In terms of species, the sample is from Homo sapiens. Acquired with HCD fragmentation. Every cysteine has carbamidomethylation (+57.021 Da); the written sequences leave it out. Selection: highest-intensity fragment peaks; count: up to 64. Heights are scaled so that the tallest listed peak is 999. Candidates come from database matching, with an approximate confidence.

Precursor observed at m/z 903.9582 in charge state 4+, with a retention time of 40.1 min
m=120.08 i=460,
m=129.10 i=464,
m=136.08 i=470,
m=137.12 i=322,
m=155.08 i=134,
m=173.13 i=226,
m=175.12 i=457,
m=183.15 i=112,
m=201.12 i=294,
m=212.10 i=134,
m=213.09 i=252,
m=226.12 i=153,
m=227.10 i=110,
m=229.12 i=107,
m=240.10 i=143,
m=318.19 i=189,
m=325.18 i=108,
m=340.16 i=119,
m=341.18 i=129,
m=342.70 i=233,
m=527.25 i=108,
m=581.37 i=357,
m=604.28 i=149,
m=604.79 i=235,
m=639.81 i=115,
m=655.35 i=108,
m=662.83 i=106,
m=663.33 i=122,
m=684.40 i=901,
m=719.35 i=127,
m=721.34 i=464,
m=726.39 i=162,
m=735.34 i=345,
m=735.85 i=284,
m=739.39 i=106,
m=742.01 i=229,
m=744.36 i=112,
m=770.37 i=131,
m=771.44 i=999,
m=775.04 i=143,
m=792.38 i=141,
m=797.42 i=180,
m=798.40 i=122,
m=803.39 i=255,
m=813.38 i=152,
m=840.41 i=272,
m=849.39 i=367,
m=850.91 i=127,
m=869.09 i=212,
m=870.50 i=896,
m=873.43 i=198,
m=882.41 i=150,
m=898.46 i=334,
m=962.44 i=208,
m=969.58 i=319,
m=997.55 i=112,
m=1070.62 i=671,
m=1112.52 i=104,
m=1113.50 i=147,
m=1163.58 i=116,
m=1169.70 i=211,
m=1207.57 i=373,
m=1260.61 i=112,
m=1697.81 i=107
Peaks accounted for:
y1 +R	175.12
y6	684.40
y6++	342.70
y7 +S	771.44
y8 +V	870.50
y9 +V	969.58
y10 +T	1070.62
y11 +V	1169.70
int. PDK	341.18
int. PEKGD	527.25
immonium F	120.08
immonium Y	136.08
Best candidate: (ac)-QQTPDKPSPNMFYIDPEKGDIVTVVSPALLDR - 45% or QQTPDKPSPNMFYIDPEK(ac)GDIVTVVSPALLDR - 15% or anything else - 40%
These differ only in where the modification sits.